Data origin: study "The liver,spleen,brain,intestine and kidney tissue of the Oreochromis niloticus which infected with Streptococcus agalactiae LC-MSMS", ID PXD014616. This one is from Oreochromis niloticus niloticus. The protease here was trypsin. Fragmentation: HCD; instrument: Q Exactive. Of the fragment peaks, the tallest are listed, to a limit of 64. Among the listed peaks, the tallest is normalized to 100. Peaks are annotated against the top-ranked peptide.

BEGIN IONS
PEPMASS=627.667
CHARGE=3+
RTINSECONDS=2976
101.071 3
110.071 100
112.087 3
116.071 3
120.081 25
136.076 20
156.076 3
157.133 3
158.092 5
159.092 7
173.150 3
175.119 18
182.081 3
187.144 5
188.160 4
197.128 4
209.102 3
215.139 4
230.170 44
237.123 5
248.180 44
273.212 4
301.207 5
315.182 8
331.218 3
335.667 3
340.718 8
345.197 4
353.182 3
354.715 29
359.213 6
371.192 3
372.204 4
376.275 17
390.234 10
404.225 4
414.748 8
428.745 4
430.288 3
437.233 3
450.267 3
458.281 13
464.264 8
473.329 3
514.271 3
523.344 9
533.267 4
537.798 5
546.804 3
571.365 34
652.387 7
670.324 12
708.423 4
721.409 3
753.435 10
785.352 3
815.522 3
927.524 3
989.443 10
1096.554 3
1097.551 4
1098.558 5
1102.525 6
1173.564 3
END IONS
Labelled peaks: y1 = 175.119; y3 = 404.225; y4 = 533.267; y5 = 670.324; y5²⁺ = 335.667; y6 = 785.352; y8 = 989.443; y9 = 1102.525; y10 = 1173.564; b1 = 359.213; b2 = 458.281; b3 = 571.365; b4 = 708.423; b4²⁺ = 354.715; b5²⁺ = 390.234; y1-NH3 = 158.092; a1 = 331.218; a2 = 430.288; HA internal = 209.102; immonium Q = 101.071; immonium H = 110.071; immonium R-NH3 = 112.087; immonium F = 120.081; intact tag = 230.170
Suggested sequence: [TMT6plex]-EVLHALGFDHEQTR (0.99)
Elemental formula: C80[13C]4H130N23[15N]O25
Matched intensity: 58%
Bond coverage: 11 of 13
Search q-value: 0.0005
Source protein: Metalloendopeptidase (LOC100699707, A0A669CGE3)
Location: 152-165
Neutral mass: 1879.979 Da
Specificity: one end was not made by the enzyme